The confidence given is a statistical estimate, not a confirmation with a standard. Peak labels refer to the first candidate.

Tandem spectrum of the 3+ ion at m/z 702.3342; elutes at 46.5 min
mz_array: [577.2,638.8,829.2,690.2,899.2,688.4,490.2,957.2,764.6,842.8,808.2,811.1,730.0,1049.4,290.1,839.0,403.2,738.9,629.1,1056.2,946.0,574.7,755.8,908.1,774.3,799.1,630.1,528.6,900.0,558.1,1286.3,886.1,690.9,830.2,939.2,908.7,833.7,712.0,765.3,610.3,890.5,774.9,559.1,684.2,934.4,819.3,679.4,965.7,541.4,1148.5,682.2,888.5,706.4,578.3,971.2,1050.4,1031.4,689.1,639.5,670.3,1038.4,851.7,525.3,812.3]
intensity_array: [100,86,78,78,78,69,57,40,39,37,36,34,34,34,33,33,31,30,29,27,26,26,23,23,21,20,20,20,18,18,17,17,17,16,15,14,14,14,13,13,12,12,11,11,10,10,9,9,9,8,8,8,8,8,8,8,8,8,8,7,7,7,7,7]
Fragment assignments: y2 (290.1); y3 (403.2); y4 (490.2); y5 (577.2); y6 (706.4); y7 (819.3); y8 (934.4); y9 (1049.4); y9++ (525.3); y10 (1148.5); y10++ (574.7); y11++ (610.3); y12++ (638.8); y13++ (688.4); y14++ (738.9); y15++ (774.3); y16++ (839.0); y17++ (888.5); y18++ (946.0); b5 (558.1); b6 (629.1); b8 (829.2); b11 (1056.2); b11++ (528.6); b13 (1286.3); b15++ (764.6); b16++ (808.2); b17++ (851.7); b18++ (908.7); b19++ (965.7); y9-H2O (1031.4); y13-H2O++ (679.4); b8-NH3 (812.3); b11-H2O (1038.4); b15-H2O++ (755.8); b17-H2O++ (842.8); b7 or y14-H2O++ (730.0); b10 or b19-H2O++ (957.2); y5 M+1 (578.3); b8 M+1 (830.2); y9 M+1 (1050.4)
Rank 1: VDDVEATVGAVDDLESSLDR
Posterior probability: 99%
Lower-ranked matches: n/a
Precursor error: -0.0 ppm; Matched intensity: 71%; Backbone bonds with an ion: 18 of 19; Protein: Probable coiled coil protein (VNG_0849C, Q9HR60); Residues: 371-390; Observed mass: 2103.981 Da; Stretches of unproven order: V1-D2

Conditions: The study covers Halobacterium salinarum and Homo sapiens. Protease used: trypsin. Instrument: LTQ Orbitrap (fragmentation by CID). Fragment tolerance: 0.5 m/z.